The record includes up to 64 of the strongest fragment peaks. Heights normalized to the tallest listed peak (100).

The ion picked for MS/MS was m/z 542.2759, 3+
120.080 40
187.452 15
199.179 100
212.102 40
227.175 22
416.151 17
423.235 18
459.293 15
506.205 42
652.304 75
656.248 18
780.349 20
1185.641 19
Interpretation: IIPNFM(ox)IQGGDFTR 90%
PTMs: oxidation on M6; Protein match: Peptidyl-prolyl cis-trans isomerase 3 (cyn-3, P52011); Protein positions: 63-76; Protein's organism: Caenorhabditis elegans; Order not fixed by the main ion series: P3-I7, G9-D11, F12-R14
Ion assignments: 120.080 -> immonium F; 199.179 -> a2; 212.102 -> internal PN; 227.175 -> b2; 423.235 -> y3; 506.205 -> internal PNFM(ox); 652.304 -> y6; 780.349 -> y7

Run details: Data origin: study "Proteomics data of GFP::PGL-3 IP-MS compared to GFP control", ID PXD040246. Organism: Caenorhabditis elegans. Recorded for this sample: material: embryos; treatment: heat stress (26 °C); extract: GFP-Trap immunoprecipitation. The protease here was trypsin. Mass spectrometer Orbitrap Exploris 480, fragmentation HCD.